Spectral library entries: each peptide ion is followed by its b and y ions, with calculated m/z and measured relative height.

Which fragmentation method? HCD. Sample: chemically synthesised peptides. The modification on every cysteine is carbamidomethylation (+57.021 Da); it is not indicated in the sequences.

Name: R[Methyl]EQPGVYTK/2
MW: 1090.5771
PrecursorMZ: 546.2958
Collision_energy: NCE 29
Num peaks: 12
147.11 33 y1
248.16 51 y2
300.17 4 b2
341.19 5 b6 2+
411.22 33 y3
428.23 19 b3
473.24 15 b8 2+
582.30 27 b5
664.37 12 y6
681.37 94 b6
844.43 100 b7
945.48 44 b8

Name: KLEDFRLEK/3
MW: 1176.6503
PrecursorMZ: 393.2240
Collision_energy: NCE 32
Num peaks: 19
147.11 37 y1
242.19 4 b2
276.16 5 y2
346.71 100 y5 2+
371.23 4 b3
389.24 5 y3
395.22 7 b6 2+
404.22 7 y6 2+
451.76 1 b7 2+
468.74 18 y7 2+
486.26 16 b4
516.28 3 b8 2+
525.28 25 y8 2+
545.34 8 y4
633.32 6 b5
692.41 31 y5
789.43 4 b6
807.44 37 y6
936.48 23 y7

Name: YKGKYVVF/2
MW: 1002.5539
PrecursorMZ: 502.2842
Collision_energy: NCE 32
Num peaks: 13
166.09 100 y1
265.15 40 y2
292.17 31 b2
349.19 14 b3
370.21 19 b6 2+
419.74 17 b7 2+
420.75 21 y7 2+
477.28 14 b4
640.35 10 b5
712.40 52 y6
739.41 72 b6
838.48 35 b7
840.50 22 y7

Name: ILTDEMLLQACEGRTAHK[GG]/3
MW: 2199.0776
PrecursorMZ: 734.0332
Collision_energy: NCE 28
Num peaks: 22
227.18 22 b2
261.16 10 y1
328.22 5 b3
398.21 7 y2
469.25 2 y3
536.75 2 y8 2+
572.27 8 y9 2+
636.30 15 y10 2+
692.84 24 y11 2+
703.33 5 b6
749.38 25 y12 2+
783.42 4 y6
814.90 23 y13 2+
879.42 13 y14 2+
912.46 2 y7
936.94 28 y15 2+
987.46 100 y16 2+
1044.00 17 y17 2+
1072.50 6 y8
1143.53 12 y9
1271.59 9 y10
1384.68 5 y11

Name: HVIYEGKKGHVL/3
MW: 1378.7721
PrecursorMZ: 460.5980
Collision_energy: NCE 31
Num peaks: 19
132.10 17 y1
231.17 20 y2
237.13 100 b2
350.22 33 b3
369.73 23 y7 2+
425.25 8 y4
506.78 19 b9 2+
513.28 17 b4
515.79 23 y9 2+
553.35 22 y5
572.33 18 y10 2+
575.31 44 b10 2+
621.86 15 y11 2+
624.85 6 b11 2+
642.32 24 b5
738.46 20 y7
867.50 10 y8
1012.56 14 b9
1030.57 19 y9

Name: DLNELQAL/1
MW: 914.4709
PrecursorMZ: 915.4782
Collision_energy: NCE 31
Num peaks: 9
132.10 12 y1
229.12 26 b2
331.20 13 y3
343.16 55 b3
444.28 6 y4
472.20 100 b4
585.29 24 b5
713.35 7 b6
784.38 15 b7

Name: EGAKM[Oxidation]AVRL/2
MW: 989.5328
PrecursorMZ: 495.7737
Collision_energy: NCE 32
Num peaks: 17
132.10 5 y1
187.07 23 b2
258.11 5 b3
288.20 32 y2
367.22 47 y6 2+
386.20 3 b4
387.27 18 y3
402.74 27 y7 2+
430.23 100 b8 2+
431.25 63 y8 2+
458.31 95 y4
533.24 3 b5
605.34 85 y5
703.34 3 b7
733.44 24 y6
804.48 6 y7
861.50 5 y8

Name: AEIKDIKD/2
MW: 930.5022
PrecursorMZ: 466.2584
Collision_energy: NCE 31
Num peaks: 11
134.04 17 y1
201.09 98 b2
262.14 70 y2
314.17 13 b3
366.22 37 y6 2+
375.22 60 y3
490.25 30 y4
557.29 100 b5
618.35 78 y5
670.38 32 b6
731.43 63 y6

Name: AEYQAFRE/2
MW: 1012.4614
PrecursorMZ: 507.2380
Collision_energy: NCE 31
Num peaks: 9
201.09 44 b2
304.16 10 y2
364.15 3 b3
407.20 6 y6 2+
451.23 25 y3
522.27 100 y4
650.33 65 y5
813.39 99 y6
942.43 7 y7

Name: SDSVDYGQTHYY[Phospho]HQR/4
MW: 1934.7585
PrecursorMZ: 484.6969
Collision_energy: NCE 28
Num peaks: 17
175.12 8 y1
203.07 37 b2
290.10 12 b3
303.18 3 y2
440.24 3 y3
478.20 11 y10 3+
492.20 12 y6 2+
516.54 8 y11 3+
542.72 19 y7 2+
635.26 97 y9 2+
683.27 8 y4
716.79 42 y10 2+
774.31 100 y11 2+
823.84 4 y12 2+
846.33 17 y5
983.39 8 y6
1084.44 4 y7

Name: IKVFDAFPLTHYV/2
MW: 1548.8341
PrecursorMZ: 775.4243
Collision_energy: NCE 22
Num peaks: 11
242.19 75 b2
341.25 25 b3
603.35 25 b5
635.35 50 b11 2+
716.88 100 b12 2+
729.39 100 y6
821.46 75 b7
876.46 25 y7
947.50 25 y8
1209.59 50 y10
1308.66 50 y11

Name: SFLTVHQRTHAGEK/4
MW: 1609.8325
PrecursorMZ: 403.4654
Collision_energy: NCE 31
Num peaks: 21
147.11 18 y1
235.11 20 b2
276.16 4 y2
333.18 14 y3
355.18 25 y9 3+
388.21 18 y10 3+
399.71 4 y7 2+
403.22 10 b10 3+
404.21 24 y4
421.89 27 y11 3+
459.58 35 y12 3+
463.74 25 y8 2+
532.27 100 y9 2+
541.27 6 y5
581.81 63 y10 2+
632.33 92 y11 2+
642.32 4 y6
688.87 6 y12 2+
798.42 6 y7
926.48 8 y8
1063.54 2 y9

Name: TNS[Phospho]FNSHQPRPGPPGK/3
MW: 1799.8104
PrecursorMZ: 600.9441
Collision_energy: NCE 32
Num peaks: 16
147.11 49 y1
204.13 17 y2
216.10 58 b2
301.19 34 y3
383.10 12 b3
398.24 9 y4
403.24 34 y8 2+
535.80 40 y10 2+
552.31 36 y6
579.31 52 y11 2+
636.33 77 y12 2+
702.30 21 b12 2+
709.87 78 y13 2+
793.37 28 y14 2+
805.47 100 y8
933.53 28 y9

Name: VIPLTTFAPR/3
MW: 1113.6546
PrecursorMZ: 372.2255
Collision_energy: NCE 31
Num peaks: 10
136.59 4 y2 2+
172.11 3 y3 2+
175.12 44 y1
213.16 28 b2
245.64 6 y4 2+
272.17 88 y2
343.21 80 y3
490.28 100 y4
591.32 18 y5
692.37 9 y6